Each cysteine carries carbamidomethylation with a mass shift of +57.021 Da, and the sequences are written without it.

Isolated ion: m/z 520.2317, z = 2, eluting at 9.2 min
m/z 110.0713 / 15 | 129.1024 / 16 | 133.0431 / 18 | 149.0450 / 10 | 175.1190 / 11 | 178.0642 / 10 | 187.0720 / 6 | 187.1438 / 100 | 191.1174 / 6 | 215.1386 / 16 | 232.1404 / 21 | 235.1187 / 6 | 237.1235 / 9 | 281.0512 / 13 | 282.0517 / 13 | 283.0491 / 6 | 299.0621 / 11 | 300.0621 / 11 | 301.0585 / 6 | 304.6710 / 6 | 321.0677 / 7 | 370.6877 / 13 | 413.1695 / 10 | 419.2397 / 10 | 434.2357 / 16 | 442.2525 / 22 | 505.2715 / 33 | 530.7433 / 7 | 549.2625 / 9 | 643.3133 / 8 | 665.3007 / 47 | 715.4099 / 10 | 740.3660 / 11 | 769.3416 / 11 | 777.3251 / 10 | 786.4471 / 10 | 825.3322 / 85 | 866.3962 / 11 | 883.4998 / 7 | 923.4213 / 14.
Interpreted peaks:
mz,ion
133.0431,imm C(cam)
175.1190,y1
187.1438,a2
215.1386,b2
232.1404,y2
321.0677,CC internal
413.1695,y7(2+)
434.2357,y4
505.2715,y5
665.3007,y6
825.3322,y7
Possible sequences:
* TLCCATTGR: strong, 90%
Modified residues: only the fixed ones
Formula: C39H70N14O15S2
Calculated monoisotopic mass: 1038.4587 Da
Precursor mass error: -9.4 ppm
Share of listed intensity explained: 55%
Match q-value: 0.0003
Taxon: Bos taurus
Likely also present: KICPHGPGYTTDGR [z=3] - y5 549.2625, y7 769.3416, y8 866.3962, y9 923.4213

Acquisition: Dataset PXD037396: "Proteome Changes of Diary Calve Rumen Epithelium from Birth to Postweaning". Organism(s): Bos taurus. Recorded for this sample: strain: Holstein; material: rumen epithelium. Protease for the digest: trypsin. MS/MS on Q Exactive HF, fragmentation by HCD.